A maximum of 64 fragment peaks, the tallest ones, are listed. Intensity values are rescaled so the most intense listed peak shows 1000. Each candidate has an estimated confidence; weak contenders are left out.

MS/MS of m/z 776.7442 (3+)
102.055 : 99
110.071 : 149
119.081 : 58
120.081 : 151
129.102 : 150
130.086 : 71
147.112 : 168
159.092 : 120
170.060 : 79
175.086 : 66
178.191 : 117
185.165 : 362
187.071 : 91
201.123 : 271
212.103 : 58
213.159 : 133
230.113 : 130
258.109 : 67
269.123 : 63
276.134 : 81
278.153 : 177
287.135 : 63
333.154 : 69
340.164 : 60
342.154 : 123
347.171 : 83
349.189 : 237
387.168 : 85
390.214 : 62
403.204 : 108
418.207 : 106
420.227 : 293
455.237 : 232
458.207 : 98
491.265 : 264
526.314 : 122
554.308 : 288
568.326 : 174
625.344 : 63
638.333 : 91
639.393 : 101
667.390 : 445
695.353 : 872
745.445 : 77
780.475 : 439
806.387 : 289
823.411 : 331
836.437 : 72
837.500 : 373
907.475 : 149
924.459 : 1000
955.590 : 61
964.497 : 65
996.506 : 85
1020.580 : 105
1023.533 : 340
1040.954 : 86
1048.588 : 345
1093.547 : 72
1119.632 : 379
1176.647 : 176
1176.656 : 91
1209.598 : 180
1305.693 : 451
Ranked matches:
1. VIGFHILGPNAGEVTQGFAAAMK	99%
PTMs: none
Theoretical neutral mass: 2327.2096 Da
Precursor mass error: +0.5 ppm
Share of listed intensity explained: 83%
Backbone bonds with an ion: 18 of 22
Precursor neutral mass: 2327.211 Da
Order not fixed by the main ion series: V1-I2, G3-H5, P9-N10
Annotated peaks: Imm-E (102.055), Imm-H (110.071), Imm-F (120.081), y1-H2O (129.102), y1-NH3 (130.086), y1 (147.112), a2 (185.165), int(GE) (187.071), int(VT) (201.123), int(PN) (212.103), b2 (213.159), int(TQ) (230.113), int(AGE) (258.109), int(GPN) (269.123), int(GFA) (276.134), y2 (278.153), int(TQG) (287.135), int(QGF) (333.154), int(GPNA) (340.164), int(GFH) (342.154), int(GFAA) (347.171), y3 (349.189), y4-NH3 (403.204), y4 (420.227), int(IGFH) (455.237), y5 (491.265), a5 (526.314), b5 (554.308), y6 (638.333), a6 (639.393), b6 (667.390), y7 (695.353), b7 (780.475), y8-NH3 (806.387), y8 (823.411), b8 (837.500), y9 (924.459), y10 (1023.533), b10 (1048.588), b11 (1119.632), b12 (1176.656), y12 (1209.598), b13 (1305.693)

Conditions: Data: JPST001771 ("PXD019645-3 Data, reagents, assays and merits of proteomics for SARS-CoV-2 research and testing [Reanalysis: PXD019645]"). Experimental condition: material: cells. Digestion enzyme: trypsin. The instrument was Orbitrap Fusion Lumos.